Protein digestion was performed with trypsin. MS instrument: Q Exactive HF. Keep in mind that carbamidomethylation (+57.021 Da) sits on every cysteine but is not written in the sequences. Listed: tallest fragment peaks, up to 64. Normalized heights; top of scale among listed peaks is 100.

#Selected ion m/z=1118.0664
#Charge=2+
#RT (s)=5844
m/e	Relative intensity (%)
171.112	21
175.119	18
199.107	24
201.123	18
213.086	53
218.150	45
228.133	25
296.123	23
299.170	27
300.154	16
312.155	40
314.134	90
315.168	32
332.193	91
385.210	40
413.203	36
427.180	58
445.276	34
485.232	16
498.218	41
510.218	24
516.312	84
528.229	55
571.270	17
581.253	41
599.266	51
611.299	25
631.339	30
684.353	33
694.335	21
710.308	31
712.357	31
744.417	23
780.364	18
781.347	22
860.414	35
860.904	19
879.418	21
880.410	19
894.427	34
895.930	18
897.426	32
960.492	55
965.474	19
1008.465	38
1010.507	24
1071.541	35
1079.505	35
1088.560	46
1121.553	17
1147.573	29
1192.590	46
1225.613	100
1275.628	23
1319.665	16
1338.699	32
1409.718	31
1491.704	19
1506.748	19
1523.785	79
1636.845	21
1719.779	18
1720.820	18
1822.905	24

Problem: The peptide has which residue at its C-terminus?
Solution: K = lysine.

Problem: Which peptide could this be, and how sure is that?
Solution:
1. TPDVDAINALHQSELDALNAK, high

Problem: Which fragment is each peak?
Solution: 171.112 a2; 199.107 b2; 201.123 y2-NH3; 213.086 internal PD; 218.150 y2; 228.133 internal IN; 296.123 b3-H2O; 299.170 internal AIN; 300.154 internal DAI; 312.155 internal PDV; 314.134 b3; 315.168 y3-NH3; 332.193 y3; 385.210 a4; 413.203 b4; 427.180 internal PDVD; 445.276 y4; 498.218 internal PDVDA; 510.218 b5-H2O; 516.312 y5; 528.229 b5; 571.270 a6; 581.253 b6-H2O; 599.266 b6; 611.299 internal PDVDAI; 631.339 y6; 684.353 a7; 694.335 b7-H2O; 712.357 b7; 744.417 y7; 860.414 b16++; 879.418 b9-H2O; 880.410 b9-NH3; 895.930 b17++; 897.426 b9; 960.492 y9; 1010.507 b10; 1071.541 y10-NH3; 1088.560 y10; 1147.573 b11; 1225.613 y11; 1275.628 b12; 1338.699 y12; 1491.704 b14; 1506.748 y14-NH3; 1523.785 y14; 1636.845 y15

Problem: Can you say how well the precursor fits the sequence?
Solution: The theoretical m/z is 1118.0662, which gives an error of +0.2 ppm.

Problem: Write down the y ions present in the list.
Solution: y2, y3, y4, y5, y6, y7, y9, y10, y11, y12, y14 and y15.

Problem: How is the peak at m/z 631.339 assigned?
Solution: The signal at m/z 631.339 corresponds to y6, namely the last 6 residues (DALNAK), charge 1+.